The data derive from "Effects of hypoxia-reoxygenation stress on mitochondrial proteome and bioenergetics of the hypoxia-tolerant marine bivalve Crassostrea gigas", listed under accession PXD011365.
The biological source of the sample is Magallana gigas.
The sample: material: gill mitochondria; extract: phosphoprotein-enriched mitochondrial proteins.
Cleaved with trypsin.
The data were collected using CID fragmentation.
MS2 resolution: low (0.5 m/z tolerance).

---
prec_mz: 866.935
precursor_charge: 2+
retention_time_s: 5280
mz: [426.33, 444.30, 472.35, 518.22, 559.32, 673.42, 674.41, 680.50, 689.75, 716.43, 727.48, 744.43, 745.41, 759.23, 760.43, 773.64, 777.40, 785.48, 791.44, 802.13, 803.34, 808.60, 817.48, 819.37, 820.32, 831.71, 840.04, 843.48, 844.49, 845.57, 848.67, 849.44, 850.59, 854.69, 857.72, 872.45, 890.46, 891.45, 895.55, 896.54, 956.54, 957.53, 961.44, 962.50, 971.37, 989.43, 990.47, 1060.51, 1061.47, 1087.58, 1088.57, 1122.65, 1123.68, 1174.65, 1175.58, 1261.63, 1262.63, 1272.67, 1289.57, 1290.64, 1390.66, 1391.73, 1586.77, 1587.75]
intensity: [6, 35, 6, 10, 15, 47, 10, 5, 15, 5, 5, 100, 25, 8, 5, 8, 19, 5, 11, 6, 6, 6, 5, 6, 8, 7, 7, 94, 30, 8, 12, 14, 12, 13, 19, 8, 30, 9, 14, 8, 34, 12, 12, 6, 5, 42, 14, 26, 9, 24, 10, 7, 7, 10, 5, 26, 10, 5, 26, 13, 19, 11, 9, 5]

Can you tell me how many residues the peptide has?
Its length is 16 residues.

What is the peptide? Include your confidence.
VSGVEC(+71.04)MIVANDPTVK
ID confidence: very likely
Other possibilities: n/a

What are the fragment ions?
y4-H2O at 426.33 | y4 at 444.30 | b5 at 472.35 | y5 at 559.32 | y6 at 673.42 | y6 13C at 674.41 | y7-NH3 at 727.48 | y7 at 744.43 | b7-H2O at 759.23 | b7 at 777.40 | y15²⁺ at 817.48 | y8 at 843.48 | y8 13C at 844.49 | b8-H2O at 872.45 | b8 at 890.46 | b8 13C at 891.45 | y9 at 956.54 | y9 13C at 957.53 | b9-H2O at 971.37 | b9 at 989.43 | b9 13C at 990.47 | b10 at 1060.51 | b10 13C at 1061.47 | y10 at 1087.58 | y10 13C at 1088.57 | b11 at 1174.65 | b11 13C at 1175.58 | y11 at 1261.63 | y11 13C at 1262.63 | b12-NH3 at 1272.67 | b12 at 1289.57 | b12 13C at 1290.64 | y12 at 1390.66 | y12 13C at 1391.73 | b15 at 1586.77 | b15 13C at 1587.75

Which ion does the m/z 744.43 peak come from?
The m/z 744.43 peak is y7, meaning the last 7 residues (ANDPTVK), charge 1+.

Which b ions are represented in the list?
b5, b7, b8, b9, b10, b11, b12 and b15.

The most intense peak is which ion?
The peak at m/z 744.43 is the ion y7, which here means the last 7 residues (ANDPTVK), charge 1+.

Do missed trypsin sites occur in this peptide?
Missed sites: 0.